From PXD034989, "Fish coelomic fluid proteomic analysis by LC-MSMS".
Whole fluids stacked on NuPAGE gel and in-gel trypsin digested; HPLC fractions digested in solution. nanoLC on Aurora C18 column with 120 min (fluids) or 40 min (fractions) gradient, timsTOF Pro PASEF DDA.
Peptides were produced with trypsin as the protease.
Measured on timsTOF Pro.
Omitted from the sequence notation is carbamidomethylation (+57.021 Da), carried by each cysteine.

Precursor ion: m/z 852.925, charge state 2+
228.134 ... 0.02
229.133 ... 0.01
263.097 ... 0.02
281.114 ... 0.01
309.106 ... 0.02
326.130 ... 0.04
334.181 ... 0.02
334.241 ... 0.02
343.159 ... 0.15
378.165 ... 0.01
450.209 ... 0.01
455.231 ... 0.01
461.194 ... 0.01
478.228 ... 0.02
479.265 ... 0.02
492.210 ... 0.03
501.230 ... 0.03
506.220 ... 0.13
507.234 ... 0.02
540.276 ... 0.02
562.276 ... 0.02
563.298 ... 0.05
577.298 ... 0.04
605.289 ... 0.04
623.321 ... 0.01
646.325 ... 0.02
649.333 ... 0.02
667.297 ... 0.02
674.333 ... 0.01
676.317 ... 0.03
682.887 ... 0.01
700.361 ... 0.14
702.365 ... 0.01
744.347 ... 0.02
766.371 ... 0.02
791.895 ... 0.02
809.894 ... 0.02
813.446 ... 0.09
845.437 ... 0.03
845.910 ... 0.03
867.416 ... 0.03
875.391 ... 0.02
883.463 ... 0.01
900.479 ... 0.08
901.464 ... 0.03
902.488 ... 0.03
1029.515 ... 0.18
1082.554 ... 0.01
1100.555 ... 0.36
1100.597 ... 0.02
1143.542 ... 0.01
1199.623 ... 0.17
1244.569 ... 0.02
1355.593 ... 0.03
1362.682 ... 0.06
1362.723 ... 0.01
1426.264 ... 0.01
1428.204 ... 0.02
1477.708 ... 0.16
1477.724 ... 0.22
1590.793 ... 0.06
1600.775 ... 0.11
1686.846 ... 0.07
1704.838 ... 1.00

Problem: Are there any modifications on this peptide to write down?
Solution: No.

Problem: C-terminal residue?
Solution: K, that is, lysine.

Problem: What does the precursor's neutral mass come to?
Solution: The value is 1703.835 Da, the product of (m/z − 1.00728) and 2.

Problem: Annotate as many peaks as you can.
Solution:
228.134	b2
326.130	b3-NH3
343.159	b3
378.165	internal-DYV
478.228	a4
506.220	b4
563.298	y5
577.298	a5
605.289	b5
676.317	b6
700.361	y6
813.446	y7
900.479	y8
1029.515	y9
1082.554	y10-H2O
1100.555	y10
1199.623	y11
1355.593	b12-NH3
1362.682	y12
1477.724	y13
1590.793	y14
1704.838	p

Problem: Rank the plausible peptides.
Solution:
1) NIDYVAESIHETVSK - 0.99

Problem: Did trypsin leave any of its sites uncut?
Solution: It has none.

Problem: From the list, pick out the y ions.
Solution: y5, y6, y7, y8, y9, y10, y11, y12, y13 and y14.

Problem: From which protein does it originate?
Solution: Aspartate aminotransferase (LOC110485609, A0A8K9XHM2, Oncorhynchus mykiss), residues 394 to 408; it is shared, with other genes numbering 5.

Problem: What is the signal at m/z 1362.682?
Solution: For m/z 1362.682, the assignment is y12: the last 12 residues (YVAESIHETVSK), charge 1+.